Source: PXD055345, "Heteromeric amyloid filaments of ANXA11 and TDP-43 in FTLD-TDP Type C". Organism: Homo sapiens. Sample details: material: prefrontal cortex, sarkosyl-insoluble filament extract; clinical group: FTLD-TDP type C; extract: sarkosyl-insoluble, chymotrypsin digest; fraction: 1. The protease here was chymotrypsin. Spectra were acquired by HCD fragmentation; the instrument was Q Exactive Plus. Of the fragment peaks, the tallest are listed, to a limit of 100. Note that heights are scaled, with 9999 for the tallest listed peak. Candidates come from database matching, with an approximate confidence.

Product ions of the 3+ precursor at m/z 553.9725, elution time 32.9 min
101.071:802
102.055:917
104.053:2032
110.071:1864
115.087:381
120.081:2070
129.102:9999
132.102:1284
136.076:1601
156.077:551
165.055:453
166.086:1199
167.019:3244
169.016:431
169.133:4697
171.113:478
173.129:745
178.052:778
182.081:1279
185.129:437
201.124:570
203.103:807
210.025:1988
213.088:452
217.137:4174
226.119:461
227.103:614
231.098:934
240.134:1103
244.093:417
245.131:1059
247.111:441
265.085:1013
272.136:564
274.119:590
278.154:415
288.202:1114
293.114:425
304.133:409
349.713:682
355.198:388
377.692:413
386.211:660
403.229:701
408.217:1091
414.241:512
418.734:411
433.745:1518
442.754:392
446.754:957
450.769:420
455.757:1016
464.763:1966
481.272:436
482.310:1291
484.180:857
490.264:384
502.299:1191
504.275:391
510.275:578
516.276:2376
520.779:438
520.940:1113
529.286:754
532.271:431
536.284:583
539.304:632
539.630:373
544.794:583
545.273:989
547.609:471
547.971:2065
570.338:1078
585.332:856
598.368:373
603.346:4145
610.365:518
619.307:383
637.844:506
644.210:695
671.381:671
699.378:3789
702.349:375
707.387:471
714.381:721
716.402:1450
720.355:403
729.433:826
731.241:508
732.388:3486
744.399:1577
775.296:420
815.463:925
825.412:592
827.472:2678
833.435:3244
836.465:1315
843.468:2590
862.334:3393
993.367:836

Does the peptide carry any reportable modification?
No, nothing to report.

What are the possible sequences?
* TQRLAEKTETVDRL [0.99]

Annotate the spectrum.
- 101.071: immonium Q
- 102.055: immonium E
- 132.102: y1
- 213.088: b2-NH3
- 288.202: y2
- 386.211: b3
- 403.229: y3
- 408.217: y7-H2O++
- 414.241: b7++
- 455.757: b8-H2O++
- 464.763: b8++
- 481.272: y8++
- 502.299: y4
- 529.286: b9++
- 547.971: p-H2O+++
- 570.338: b5
- 585.332: y5-H2O
- 603.346: y5
- 637.844: y11++
- 671.381: a6
- 699.378: b6
- 707.387: y12-NH3++
- 714.381: y6-H2O
- 732.388: y6
- 827.472: b7
- 833.435: y7

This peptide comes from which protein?
Myosin-14 (MYH14, Q7Z406), residues 1422 to 1435.

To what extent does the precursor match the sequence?
The deviation from the calculated m/z of 553.9723 is +0.3 ppm.

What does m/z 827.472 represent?
The ion b7 gives the peak at m/z 827.472; it corresponds to the first 7 residues (TQRLAEK), charge 1+.

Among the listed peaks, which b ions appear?
b3, b5, b6, b7, b8 and b9.